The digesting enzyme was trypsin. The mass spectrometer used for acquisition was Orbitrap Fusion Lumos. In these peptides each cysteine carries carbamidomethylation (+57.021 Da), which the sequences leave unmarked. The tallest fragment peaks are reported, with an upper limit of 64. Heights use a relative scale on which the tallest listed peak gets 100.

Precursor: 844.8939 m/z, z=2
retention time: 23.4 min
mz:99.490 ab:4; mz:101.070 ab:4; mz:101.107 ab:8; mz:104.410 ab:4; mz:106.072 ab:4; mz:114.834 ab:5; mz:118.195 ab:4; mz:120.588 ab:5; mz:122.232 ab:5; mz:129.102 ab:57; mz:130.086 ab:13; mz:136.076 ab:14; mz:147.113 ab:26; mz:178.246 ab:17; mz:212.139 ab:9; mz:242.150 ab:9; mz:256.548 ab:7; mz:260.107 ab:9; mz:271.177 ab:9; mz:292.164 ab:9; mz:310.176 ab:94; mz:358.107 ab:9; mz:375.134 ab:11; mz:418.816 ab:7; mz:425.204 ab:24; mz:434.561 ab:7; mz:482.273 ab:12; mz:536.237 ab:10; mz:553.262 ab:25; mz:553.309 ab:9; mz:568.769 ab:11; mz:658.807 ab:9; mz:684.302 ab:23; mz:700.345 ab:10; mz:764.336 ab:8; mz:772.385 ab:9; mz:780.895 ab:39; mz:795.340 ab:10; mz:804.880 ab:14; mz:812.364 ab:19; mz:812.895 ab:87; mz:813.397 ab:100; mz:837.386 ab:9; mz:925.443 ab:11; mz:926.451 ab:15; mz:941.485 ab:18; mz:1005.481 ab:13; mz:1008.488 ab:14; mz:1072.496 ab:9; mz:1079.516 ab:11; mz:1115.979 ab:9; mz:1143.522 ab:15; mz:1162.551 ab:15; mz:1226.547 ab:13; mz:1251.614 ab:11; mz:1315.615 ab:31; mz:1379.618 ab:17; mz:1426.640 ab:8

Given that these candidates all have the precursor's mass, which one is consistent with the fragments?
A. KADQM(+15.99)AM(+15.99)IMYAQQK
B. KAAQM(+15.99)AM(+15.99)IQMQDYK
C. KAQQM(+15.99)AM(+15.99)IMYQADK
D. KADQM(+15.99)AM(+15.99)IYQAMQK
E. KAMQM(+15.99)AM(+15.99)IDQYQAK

The answer is KAAQM(+15.99)AM(+15.99)IQMQDYK, option B.

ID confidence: 0.99
Peak identities:
101.070,immonium Q
101.107,a1
129.102,y1-H2O
130.086,y1-NH3
136.076,immonium Y
147.113,y1
271.177,b3
292.164,y2-H2O
310.176,y2
375.134,MQD internal
425.204,y3
482.273,b5-CH4SO
536.237,y4-NH3
553.262,y4
553.309,b6-CH4SO
568.769,b10++
684.302,y5
700.345,b7-CH4SO
764.336,b7
795.340,y6-NH3
812.364,y6
812.895,p-CH4SO++
813.397,p-CH4SO++ isotope
925.443,y7
941.485,b9-CH4SO
1005.481,b9
1008.488,y8-CH4SO
1072.496,y8
1079.516,y9-CH4SO
1143.522,y9
1226.547,y10-CH4SO
1315.615,b12-CH4SO
1379.618,b12